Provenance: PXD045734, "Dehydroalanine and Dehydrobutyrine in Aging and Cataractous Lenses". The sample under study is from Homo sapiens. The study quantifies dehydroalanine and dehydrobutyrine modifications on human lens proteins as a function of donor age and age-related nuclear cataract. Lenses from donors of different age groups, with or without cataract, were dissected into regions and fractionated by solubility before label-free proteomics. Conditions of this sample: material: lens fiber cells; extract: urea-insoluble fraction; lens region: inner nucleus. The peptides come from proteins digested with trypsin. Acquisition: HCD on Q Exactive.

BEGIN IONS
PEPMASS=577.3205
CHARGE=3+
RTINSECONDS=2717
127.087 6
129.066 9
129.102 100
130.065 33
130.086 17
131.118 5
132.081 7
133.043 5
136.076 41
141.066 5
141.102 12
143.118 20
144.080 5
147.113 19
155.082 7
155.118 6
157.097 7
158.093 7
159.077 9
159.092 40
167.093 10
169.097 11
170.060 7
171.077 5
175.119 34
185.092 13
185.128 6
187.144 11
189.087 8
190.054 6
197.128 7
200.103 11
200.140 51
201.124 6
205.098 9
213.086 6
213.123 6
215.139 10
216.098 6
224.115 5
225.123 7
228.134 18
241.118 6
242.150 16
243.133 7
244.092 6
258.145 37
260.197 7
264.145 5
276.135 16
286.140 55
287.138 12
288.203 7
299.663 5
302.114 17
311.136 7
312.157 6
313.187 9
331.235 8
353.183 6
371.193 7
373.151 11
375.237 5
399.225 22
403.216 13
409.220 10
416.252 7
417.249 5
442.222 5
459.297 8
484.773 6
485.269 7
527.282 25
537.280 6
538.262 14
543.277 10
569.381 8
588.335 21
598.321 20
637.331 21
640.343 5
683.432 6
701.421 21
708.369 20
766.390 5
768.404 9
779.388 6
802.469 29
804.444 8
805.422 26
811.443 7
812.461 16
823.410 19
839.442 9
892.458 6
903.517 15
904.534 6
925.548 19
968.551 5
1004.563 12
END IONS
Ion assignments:
147.113	y1
260.197	y2
331.235	y3
459.297	y4
588.335	y5
701.421	y6
802.469	y7
903.517	y8
1004.563	y9
157.097	b1
286.140	b2
399.225	b3
527.282	b4
598.321	b5
130.086	y1-NH3
708.369	b6-H2O
129.102	a1
258.145	a2
313.187	int LQA
353.183	int ELQ-H2O
371.193	int ELQ
Interpretation: [Carbamidomethyl]-VELQAQTTTLEQAIK
Match confidence: probable
PTMs: carbamidomethylation on the N-terminus | Elemental formula: C74H128N20O27 | Calculated monoisotopic mass: 1728.9258 Da | Error: +8.0 ppm | Backbone bonds with an ion: 14 of 14 | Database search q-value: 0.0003 | Organism: Homo sapiens | Observed mass: 1728.940 Da | Order not shown by the fragments: none